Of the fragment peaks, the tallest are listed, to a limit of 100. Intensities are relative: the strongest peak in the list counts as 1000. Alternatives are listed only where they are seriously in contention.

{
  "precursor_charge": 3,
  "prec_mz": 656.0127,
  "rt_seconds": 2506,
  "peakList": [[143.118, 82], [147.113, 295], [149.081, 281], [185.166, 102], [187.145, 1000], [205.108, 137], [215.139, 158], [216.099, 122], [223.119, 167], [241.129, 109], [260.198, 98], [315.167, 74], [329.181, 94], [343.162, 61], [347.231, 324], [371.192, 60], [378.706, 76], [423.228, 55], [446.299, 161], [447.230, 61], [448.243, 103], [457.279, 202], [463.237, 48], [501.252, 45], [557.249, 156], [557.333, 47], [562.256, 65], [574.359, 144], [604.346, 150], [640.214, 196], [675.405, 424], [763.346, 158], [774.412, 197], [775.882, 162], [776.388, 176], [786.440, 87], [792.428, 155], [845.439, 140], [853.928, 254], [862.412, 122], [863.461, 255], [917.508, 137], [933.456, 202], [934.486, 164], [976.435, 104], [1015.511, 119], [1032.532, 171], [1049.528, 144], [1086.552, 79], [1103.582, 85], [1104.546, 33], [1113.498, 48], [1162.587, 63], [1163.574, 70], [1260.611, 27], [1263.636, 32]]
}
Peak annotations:
147.113 y1
215.139 y4-NH3 2+
216.099 int SQ
260.198 y2
315.167 int QVS
329.181 int SQI
347.231 y3
423.228 b8-H2O 2+
446.299 y4
457.279 b4
557.333 y5-NH3
574.359 y5
604.346 b5
675.405 y6
774.412 b7-H2O
786.440 y7-NH3
792.428 b7
853.928 b16 2+
863.461 b8
917.508 y8
1015.511 y9-NH3
1032.532 y9
1049.528 b10
1086.552 y10-NH3
1103.582 y10
1163.574 b11
Candidate sequences:
  KSQIFSTAADNQTQVSIK | firm, 99%
Modified residues: none
Molecular formula: C84H140N24O30
Theoretical neutral mass: 1965.0167 Da
Matched intensity: 50%
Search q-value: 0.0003
Precursor neutral mass: 1965.016 Da

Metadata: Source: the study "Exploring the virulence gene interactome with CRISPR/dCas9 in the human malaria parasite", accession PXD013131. The origin of the sample is Plasmodium falciparum 3D7. Experimental condition: strain: 3D7. Proteolytic enzyme: trypsin. Peptides were fragmented with HCD and the spectra were recorded on Q Exactive HF-X.